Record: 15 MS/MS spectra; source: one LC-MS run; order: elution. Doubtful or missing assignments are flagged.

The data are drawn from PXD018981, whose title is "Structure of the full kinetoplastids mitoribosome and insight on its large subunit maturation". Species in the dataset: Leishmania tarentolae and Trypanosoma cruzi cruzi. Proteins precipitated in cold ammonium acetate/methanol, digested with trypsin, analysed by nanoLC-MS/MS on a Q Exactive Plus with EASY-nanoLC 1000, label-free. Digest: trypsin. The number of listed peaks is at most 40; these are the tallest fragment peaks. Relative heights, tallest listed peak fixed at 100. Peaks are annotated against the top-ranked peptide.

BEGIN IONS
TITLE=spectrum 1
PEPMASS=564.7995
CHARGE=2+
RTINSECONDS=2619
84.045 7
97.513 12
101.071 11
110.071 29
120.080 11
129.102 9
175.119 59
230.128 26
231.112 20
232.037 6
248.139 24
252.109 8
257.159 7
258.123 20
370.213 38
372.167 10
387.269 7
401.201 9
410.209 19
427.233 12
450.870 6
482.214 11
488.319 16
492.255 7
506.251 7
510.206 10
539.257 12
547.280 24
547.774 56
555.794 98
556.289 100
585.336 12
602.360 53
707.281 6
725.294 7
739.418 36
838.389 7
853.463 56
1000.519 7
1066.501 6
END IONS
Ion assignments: 175.119 (y_1 +R), 387.269 (y_3 +LV), 488.319 (y_4 +T), 602.360 (y_5 +N), 739.418 (y_6 +H), 370.213 (y_6++), 853.463 (y_7 +N), 427.233 (y_7++), 1000.519 (y_8 +F), 257.159 (y_2-NH3), 585.336 (y_5-NH3), 492.255 (y_8-NH3++), 258.123 (b_2-H2O), 372.167 (b_3-H2O), 510.206 (b_4-NH3), 725.294 (b_6-NH3), 838.389 (b_7-NH3), 101.071 (a_1), 248.139 (a_2), 555.794 (p-H2O++), 556.289 (p-NH3++), 252.109 (int NH), 84.045 (immonium Q-NH3), 110.071 (immonium H), 120.080 (immonium F)
Possible peptides:
1. QFNHNTLVR [secure]

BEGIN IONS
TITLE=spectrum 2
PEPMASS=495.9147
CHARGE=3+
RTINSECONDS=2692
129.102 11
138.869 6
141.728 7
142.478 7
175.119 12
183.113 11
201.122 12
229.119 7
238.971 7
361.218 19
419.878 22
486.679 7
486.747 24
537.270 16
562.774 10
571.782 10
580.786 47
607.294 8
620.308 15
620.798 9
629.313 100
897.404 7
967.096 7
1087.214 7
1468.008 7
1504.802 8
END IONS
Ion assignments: 175.119 (y_1 +R), 361.218 (y_3 +VS), 486.747 (y_8++), 537.270 (y_9++ +T), 580.786 (y_10++ +S), 629.313 (y_11++ +P), 419.878 (y_11+++), 229.119 (b_2 +LD), 571.782 (y_10-H2O++), 620.308 (y_11-H2O++), 620.798 (y_11-NH3++), 201.122 (a_2)
Possible peptides:
1. LDPSTPRENDVSR [secure]

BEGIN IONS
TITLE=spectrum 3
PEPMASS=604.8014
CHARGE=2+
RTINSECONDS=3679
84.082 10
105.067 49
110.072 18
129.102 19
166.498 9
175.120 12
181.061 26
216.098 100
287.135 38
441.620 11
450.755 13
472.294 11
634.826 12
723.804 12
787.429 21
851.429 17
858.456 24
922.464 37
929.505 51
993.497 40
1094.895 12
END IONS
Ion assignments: 175.120 (y_1 +R), 851.429 (y_7), 922.464 (y_8 +A), 993.497 (y_9 +A), 216.098 (b_2 +SQ), 287.135 (b_3 +A), 787.429 (y_7-CH4SO), 929.505 (y_9-CH4SO)
Possible peptides:
1. SQAATDVLM[Oxidation]TR [probable]

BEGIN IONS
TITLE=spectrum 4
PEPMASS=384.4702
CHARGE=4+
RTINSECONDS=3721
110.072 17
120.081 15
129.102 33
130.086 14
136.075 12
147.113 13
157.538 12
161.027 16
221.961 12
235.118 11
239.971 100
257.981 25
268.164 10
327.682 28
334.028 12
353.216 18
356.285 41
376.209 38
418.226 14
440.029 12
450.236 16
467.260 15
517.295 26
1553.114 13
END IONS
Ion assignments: 147.113 (y_1 +K), 418.226 (y_4 +AAE), 517.295 (y_5 +V), 327.682 (y_6++ +H), 376.209 (y_7++ +P), 129.102 (y_1-H2O), 130.086 (y_1-NH3), 353.216 (b_3-H2O), 467.260 (b_4-H2O), 110.072 (immonium H)
Possible peptides:
1. EKLNLVSPHVAAEK [probable]

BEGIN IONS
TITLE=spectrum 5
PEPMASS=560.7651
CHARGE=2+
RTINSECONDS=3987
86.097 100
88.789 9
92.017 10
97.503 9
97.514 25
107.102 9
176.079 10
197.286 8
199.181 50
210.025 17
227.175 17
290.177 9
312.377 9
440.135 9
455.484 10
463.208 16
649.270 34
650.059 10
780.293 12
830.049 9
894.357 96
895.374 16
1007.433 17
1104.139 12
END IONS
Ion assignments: 463.208 (y_4), 649.270 (y_6 +GE), 894.357 (y_9 +GGM), 1007.433 (y_10 +L), 227.175 (b_2 +LL), 199.181 (a_2), 86.097 (immonium L/I)
Possible peptides:
1. LLGGMGEAGC[Carbamidomethyl]R [probable]

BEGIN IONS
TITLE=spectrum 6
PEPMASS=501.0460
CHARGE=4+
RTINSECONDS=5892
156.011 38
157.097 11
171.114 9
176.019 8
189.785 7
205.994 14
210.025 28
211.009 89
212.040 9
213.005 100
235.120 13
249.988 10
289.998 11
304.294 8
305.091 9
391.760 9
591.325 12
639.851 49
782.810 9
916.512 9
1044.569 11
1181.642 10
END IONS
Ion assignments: 916.512 (y_8), 1044.569 (y_9 +Q), 1181.642 (y_10 +H), 591.325 (y_10++), 639.851 (y_11++ +P), 157.097 (b_2 +VG)
Possible peptides:
1. VGALLAVVPHQNISADKLR [probable]

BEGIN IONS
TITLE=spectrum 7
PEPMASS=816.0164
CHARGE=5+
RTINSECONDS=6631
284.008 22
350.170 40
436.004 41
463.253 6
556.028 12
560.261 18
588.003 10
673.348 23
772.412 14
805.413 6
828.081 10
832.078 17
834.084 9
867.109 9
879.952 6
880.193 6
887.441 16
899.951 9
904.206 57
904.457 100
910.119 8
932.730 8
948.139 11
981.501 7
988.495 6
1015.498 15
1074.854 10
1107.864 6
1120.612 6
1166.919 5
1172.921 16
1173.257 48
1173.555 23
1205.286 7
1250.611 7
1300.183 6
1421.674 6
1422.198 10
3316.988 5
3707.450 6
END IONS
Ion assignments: 560.261 (y_4), 673.348 (y_5 +L), 772.412 (y_6 +V), 887.441 (y_7 +D), 1015.498 (y_8 +Q), 832.078 (y_22+++), 1205.286 (y_33+++), 350.170 (b_3 +SYV), 463.253 (b_4 +L), 1172.921 (b_33+++), 1173.257 (b_33+++ 13C)
Possible peptides:
1. SYVLPPVVGKQPTTDTRRPGVYSSSSDSVQDVLC[Carbamidomethyl]QPR [uncertain]

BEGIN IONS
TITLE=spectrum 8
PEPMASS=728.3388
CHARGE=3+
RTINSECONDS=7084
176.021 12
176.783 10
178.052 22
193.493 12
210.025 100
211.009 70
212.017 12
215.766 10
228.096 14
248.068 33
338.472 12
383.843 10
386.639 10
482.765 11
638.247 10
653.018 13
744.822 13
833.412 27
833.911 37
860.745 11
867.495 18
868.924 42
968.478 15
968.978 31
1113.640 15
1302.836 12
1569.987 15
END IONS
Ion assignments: 638.247 (y_5), 833.412 (y_14++), 868.924 (y_15++ +A), 968.478 (y_17++ +AQ), 248.068 (b_2 +SC[Carbamidomethyl]), 833.911 (y_14++ 13C), 968.978 (y_17++ 13C)
Possible peptides:
1. SC[Carbamidomethyl]AQAGLTEMQRVIESSC[Carbamidomethyl]R [uncertain]

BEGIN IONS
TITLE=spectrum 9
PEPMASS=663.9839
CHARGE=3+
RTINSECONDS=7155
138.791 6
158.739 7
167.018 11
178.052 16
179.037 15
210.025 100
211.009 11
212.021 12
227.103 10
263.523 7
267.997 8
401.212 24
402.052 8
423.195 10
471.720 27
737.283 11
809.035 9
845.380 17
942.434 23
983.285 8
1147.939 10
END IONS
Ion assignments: 401.212 (y_3 +PER), 845.380 (y_7), 423.195 (y_7++), 942.434 (y_8 +P), 471.720 (y_8++), 737.283 (int PEMYTD)
Possible peptides:
1. VIPEMYTDVPPMTDPER [uncertain]

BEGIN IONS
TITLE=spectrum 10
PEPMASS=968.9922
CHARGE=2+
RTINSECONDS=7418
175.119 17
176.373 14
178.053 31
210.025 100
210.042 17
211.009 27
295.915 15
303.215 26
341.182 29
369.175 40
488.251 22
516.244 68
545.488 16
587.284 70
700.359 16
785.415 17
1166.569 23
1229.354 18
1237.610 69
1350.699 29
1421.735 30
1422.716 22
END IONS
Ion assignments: 175.119 (y_1 +R), 303.215 (y_2 +K), 1166.569 (y_9), 1237.610 (y_10 +A), 1350.699 (y_11 +I), 1421.735 (y_12 +A), 369.175 (b_4), 516.244 (b_5 +F), 587.284 (b_6 +A), 700.359 (b_7 +I), 341.182 (a_4), 488.251 (a_5)
Possible peptides:
1. [Gln->pyro-Glu]-QGSLFAIANDVKYDEKR [probable]

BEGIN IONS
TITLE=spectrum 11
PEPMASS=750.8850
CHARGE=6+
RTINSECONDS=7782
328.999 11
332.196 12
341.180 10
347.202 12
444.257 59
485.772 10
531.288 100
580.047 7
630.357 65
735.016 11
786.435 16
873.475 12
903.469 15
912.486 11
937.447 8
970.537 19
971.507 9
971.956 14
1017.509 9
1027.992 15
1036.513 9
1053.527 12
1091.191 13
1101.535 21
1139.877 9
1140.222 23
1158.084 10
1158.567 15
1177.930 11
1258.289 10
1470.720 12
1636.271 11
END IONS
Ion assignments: 347.202 (y_3 +TAR), 444.257 (y_4 +P), 531.288 (y_5 +S), 630.357 (y_6 +V), 786.435 (y_8 +GV), 873.475 (y_9 +S), 970.537 (y_10 +P), 485.772 (y_10++), 912.486 (y_17++), 332.196 (b_3 +FLA), 1101.535 (b_19++), 1158.084 (b_20++ +I), 1139.877 (b_29+++), 903.469 (y_17-H2O++), 1027.992 (b_18-H2O++), 341.180 (int PSGV)
Possible peptides:
1. FLAMQPIHTEVSAKEDFQEIYAQQQEQRALPSGVVSPTAR [probable]

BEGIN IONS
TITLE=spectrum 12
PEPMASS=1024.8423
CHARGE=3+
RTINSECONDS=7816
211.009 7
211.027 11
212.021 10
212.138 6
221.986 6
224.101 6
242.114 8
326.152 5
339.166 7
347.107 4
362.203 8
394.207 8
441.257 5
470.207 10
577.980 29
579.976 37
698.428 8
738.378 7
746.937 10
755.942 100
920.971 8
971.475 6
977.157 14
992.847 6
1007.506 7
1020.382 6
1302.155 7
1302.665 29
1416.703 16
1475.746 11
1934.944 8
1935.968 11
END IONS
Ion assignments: 362.203 (y_4), 1007.506 (y_9), 1475.746 (y_13), 738.378 (y_13++), 1934.944 (y_18), 1302.155 (y_24++), 242.114 (b_3 +SGP), 339.166 (b_4 +P), 470.207 (b_5 +M), 224.101 (b_3-H2O)
Possible peptides:
1. SGPPMPTTLQQPSGAFPWGKYTHMLGGTK [probable]

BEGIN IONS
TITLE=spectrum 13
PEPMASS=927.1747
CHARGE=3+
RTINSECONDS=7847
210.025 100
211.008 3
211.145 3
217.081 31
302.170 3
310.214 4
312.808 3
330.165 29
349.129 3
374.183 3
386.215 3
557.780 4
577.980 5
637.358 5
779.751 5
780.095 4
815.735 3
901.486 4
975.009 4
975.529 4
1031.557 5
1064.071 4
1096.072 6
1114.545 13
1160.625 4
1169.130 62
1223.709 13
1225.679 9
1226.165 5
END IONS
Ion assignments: 637.358 (y_5), 1114.545 (y_9), 557.780 (y_9++), 1064.071 (y_18++), 1169.130 (y_20++ +PL), 1225.679 (y_21++ +L), 217.081 (b_2 +SE), 330.165 (b_3 +I), 1160.625 (y_20-NH3++), 302.170 (a_3), 211.145 (int LP), 310.214 (int PLV)
Possible peptides:
1. SEILPLVIRPPTSYVPNHETFLEK [probable]

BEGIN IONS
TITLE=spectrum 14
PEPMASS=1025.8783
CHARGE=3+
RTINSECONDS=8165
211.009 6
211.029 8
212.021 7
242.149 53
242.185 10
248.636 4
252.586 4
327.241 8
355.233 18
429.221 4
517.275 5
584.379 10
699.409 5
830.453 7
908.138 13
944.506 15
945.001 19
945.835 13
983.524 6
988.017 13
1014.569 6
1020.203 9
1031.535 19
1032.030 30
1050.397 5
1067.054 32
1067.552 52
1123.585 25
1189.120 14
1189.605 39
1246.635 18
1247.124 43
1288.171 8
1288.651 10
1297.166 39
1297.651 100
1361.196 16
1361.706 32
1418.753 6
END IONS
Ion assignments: 517.275 (y_5), 944.506 (y_17++), 988.017 (y_18++ +S), 1031.535 (y_19++ +S), 1067.054 (y_20++ +A), 1123.585 (y_21++ +L), 1189.120 (y_22++ +M), 1246.635 (y_23++ +D), 1297.166 (y_24++ +T), 1361.196 (y_25++ +K), 242.149 (b_3 +GAL), 355.233 (b_4 +L), 584.379 (b_6 +KT), 699.409 (b_7 +D), 830.453 (b_8 +M), 1014.569 (b_10 +LA), 1288.651 (y_24-NH3++), 327.241 (a_4), 1020.203 (p-NH3+++), 242.185 (int LK), 945.001 (y_17++ 13C), 1032.030 (y_19++ 13C), 1067.552 (y_20++ 13C), 1361.706 (y_25++ 13C)
Possible peptides:
1. GALLKTDMLASSPQLVTAVFRETEAAAER [probable]

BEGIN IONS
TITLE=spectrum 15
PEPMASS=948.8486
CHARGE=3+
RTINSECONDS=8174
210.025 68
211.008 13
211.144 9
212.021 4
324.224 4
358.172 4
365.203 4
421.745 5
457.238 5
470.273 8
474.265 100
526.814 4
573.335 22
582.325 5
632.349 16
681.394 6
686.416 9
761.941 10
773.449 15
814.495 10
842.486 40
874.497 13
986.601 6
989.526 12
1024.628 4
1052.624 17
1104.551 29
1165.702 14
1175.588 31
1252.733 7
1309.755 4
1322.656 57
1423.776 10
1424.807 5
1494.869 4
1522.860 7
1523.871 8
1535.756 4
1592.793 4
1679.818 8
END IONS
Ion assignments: 474.265 (y_4), 573.335 (y_5 +V), 686.416 (y_6 +L), 773.449 (y_7 +S), 874.497 (y_8 +T), 989.526 (y_9 +D), 1104.551 (y_10 +D), 1175.588 (y_11 +A), 1322.656 (y_12 +F), 1535.756 (y_14 +NV), 1592.793 (y_15 +G), 1679.818 (y_16 +S), 632.349 (b_5), 365.203 (b_6++ +P), 842.486 (b_7 +L), 421.745 (b_7++), 470.273 (b_8++ +P), 1052.624 (b_9 +L), 526.814 (b_9++), 1165.702 (b_10 +L), 1252.733 (b_11 +S), 1309.755 (b_12 +G), 1522.860 (b_14 +NV), 761.941 (b_14++), 457.238 (y_4-NH3), 814.495 (a_7), 1024.628 (a_9), 1494.869 (a_14), 211.144 (int PL), 324.224 (int LPL), 358.172 (int SGNV), 582.325 (int PLLSGN), 1523.871 (b_14 13C)
Possible peptides:
1. TFRVQPLPLLSGNVFADDTSLVPTTR [secure]